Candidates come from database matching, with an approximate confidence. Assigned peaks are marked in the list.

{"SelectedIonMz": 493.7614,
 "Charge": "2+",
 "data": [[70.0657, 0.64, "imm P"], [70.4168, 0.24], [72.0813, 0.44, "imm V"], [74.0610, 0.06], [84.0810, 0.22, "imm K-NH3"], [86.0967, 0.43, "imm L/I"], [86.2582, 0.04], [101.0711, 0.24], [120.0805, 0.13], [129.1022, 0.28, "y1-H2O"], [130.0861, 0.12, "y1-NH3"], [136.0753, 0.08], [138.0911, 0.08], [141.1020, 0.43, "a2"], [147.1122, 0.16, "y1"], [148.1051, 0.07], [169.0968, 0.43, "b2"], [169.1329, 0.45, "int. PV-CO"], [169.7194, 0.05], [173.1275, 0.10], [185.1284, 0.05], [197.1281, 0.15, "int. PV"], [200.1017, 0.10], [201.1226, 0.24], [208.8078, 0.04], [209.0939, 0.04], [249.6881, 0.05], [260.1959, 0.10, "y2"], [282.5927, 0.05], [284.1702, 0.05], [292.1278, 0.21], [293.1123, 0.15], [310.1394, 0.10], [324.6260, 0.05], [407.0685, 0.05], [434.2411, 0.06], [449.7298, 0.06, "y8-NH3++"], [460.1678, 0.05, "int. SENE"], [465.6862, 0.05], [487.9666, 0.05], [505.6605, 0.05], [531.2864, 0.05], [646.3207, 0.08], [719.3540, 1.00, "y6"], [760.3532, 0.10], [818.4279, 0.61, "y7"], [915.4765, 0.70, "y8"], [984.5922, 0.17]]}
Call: APVSENELK
Assignment confidence: 99%
Other contenders: none in contention
Formula: C42H71N11O16; Error: +0.2 ppm; Cleavages seen: 5 of 8; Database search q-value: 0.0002; Neutral mass: 985.508 Da

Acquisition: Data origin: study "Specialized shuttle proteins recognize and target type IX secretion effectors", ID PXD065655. Organism of origin: Flavobacterium johnsoniae. The sample: strain: CJ1827 (streptomycin-resistant derivative of ATCC 17061); material: cell lysate; medium: Casitone Yeast Extract (CYE); extract: anti-GFP co-immunoprecipitation after DSSO cross-linking. The peptides come from proteins digested with trypsin. Instrument = Q Exactive Plus. Charge deconvolution was applied to those fragments whose charge was readable.